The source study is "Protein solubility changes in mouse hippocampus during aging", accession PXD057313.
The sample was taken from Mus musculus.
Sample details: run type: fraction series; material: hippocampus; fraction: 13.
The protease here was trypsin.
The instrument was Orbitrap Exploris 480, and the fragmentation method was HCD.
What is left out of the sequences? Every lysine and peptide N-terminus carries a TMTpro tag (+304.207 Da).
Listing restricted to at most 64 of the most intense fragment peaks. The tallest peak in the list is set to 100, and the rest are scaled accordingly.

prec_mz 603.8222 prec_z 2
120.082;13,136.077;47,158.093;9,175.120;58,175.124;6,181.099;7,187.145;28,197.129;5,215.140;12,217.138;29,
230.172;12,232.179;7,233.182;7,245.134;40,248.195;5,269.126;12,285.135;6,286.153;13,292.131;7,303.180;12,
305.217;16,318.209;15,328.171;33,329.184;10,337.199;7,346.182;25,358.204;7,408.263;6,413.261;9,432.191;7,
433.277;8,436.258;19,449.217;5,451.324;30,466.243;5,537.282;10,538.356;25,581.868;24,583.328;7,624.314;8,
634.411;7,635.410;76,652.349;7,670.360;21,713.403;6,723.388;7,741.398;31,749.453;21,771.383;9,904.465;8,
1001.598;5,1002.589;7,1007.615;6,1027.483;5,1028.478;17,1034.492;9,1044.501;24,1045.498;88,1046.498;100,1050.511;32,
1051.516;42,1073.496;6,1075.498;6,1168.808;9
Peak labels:
| m/z | ion |
|---|---|
| 175.120 | y1 +R |
| 303.180 | y2 +Q |
| 466.243 | y3 +Y |
| 537.282 | y4 +A |
| 624.314 | y5 +S |
| 771.383 | y6 +F |
| 436.258 | b1 +M |
| 583.328 | b2 +F |
| 670.360 | b3 +S |
| 741.398 | b4 +A |
| 904.465 | b5 +Y |
| 158.093 | y1-NH3 |
| 286.153 | y2-NH3 |
| 449.217 | y3-NH3 |
| 652.349 | b3-H2O |
| 723.388 | b4-H2O |
| 408.263 | a1 |
| 713.403 | a4 |
| 120.082 | imm F |
| 136.077 | imm Y |
| 305.217 | intact tag |
Assignment: MFSAYQR
How sure: 99%
PTMs: only the fixed ones
Bonds covered: 6 of 6
Protein: Disheveled-associated activator of morphogenesis 2 (Daam2, Q80U19)
Species: Mus musculus
Measured neutral mass: 1205.630 Da
Stretches of unproven order: none